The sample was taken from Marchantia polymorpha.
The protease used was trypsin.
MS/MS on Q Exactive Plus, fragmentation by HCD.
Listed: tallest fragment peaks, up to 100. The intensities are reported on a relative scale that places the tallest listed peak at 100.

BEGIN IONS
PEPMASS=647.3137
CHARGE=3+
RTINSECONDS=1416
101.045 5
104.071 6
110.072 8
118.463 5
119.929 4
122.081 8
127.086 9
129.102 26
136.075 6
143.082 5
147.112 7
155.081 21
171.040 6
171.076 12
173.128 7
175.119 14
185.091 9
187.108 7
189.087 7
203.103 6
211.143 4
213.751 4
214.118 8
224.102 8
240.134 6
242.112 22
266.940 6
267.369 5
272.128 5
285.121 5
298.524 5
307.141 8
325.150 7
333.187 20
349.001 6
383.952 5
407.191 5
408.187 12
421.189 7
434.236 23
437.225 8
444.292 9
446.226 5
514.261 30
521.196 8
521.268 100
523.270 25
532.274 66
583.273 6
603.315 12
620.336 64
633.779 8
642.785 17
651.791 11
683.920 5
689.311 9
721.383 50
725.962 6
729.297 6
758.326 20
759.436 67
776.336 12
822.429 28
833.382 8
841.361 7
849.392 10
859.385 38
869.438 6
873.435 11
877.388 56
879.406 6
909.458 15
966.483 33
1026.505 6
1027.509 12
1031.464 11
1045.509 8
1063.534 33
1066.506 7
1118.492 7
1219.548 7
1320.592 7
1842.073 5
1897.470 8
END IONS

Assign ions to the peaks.
| m/z | ion |
|---|---|
| 175.119 | y1 +R |
| 333.187 | y3 +GT |
| 434.236 | y4 +T |
| 521.268 | y5 +S |
| 620.336 | y6 +V |
| 721.383 | y7 +T |
| 822.429 | y8 +T |
| 909.458 | y9 +S |
| 966.483 | y10 +G |
| 1063.534 | y11 +P |
| 532.274 | y11(2+) |
| 689.311 | b7 |
| 776.336 | b8 +S |
| 877.388 | b9 +T |
| 1031.464 | b11 +PG |
| 1118.492 | b12 +S |
| 1219.548 | b13 +T |
| 1320.592 | b14 +T |
| 603.315 | y6-NH3 |
| 446.226 | y9-H2O(2+) |
| 523.270 | y11-H2O(2+) |
| 833.382 | y18-NH3(2+) |
| 240.134 | b2-H2O |
| 758.326 | b8-H2O |
| 859.385 | b9-H2O |
| 651.791 | b14-H2O(2+) |
| 849.392 | a9 |
| 127.086 | int PG-CO |
| 155.081 | int PG |
| 171.076 | int ST-H2O |
| 185.091 | int TT-H2O |
| 187.108 | int VS |
| 189.087 | int ST |
| 203.103 | int TT |
| 224.102 | int PGS-H2O |
| 242.112 | int PGS |

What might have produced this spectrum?
KESETGGSTPGSTTVSTGTR
ID confidence: 99%